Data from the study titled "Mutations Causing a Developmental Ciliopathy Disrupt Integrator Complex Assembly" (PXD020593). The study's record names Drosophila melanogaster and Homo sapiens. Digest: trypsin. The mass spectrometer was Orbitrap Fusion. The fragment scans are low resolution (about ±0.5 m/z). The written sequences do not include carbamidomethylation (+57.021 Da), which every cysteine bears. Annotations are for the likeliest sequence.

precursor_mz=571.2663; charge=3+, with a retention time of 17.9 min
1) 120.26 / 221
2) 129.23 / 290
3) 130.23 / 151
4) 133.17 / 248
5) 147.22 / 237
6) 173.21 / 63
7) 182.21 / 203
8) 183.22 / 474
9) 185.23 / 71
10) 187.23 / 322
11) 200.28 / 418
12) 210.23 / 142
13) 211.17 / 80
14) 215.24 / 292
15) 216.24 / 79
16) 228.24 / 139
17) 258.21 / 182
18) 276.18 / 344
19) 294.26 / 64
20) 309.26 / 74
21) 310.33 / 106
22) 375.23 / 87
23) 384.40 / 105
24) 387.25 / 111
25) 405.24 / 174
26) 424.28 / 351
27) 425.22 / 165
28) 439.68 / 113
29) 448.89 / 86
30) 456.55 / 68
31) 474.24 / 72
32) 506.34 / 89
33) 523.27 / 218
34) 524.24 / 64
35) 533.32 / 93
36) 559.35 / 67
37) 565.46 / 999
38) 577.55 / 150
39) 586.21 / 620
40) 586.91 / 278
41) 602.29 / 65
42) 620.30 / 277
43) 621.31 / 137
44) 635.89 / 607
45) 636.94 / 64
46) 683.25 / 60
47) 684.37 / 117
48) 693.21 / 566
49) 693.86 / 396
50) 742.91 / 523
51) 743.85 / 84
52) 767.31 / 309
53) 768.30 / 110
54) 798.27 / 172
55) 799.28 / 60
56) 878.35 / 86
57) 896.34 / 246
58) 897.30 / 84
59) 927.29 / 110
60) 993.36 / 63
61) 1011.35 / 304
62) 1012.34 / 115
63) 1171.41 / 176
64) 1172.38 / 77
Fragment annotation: y2 +EK at 276.18, y3 +E at 405.24, y4 +K at 533.32, y5 +S at 620.30, y6 +F at 767.31, y7 +E at 896.34, y7²⁺ at 448.89, y8 +D at 1011.35, y8²⁺ at 506.34, y9 +C at 1171.41, y9²⁺ at 586.21, y10²⁺ +V at 635.89, y10³⁺ at 424.28, y11²⁺ +D at 693.21, y12²⁺ +V at 742.91, y5-H2O at 602.29, y7-H2O at 878.35, y7-H2O²⁺ at 439.68, y8-H2O at 993.36, b3-H2O at 309.26, b5-H2O at 523.27, b6-H2O at 683.25, b7-H2O at 798.27, b8-H2O at 927.29, y11-H2O²⁺ or b6-NH3 at 684.37, prec-H2O³⁺ at 565.46, y5 isotope at 621.31, y6 isotope at 768.30, y7 isotope at 897.30, y8 isotope at 1012.34, y9 isotope at 1172.38
Ranking:
  QVVDVCDEFSKEEK	confident
PTMs: only the fixed ones
Precursor mass error: +0.0 ppm
Matched intensity: 57%
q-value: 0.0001
Precursor neutral mass: 1710.777 Da
Order not fixed by the main ion series: Q1-V2, E13-K14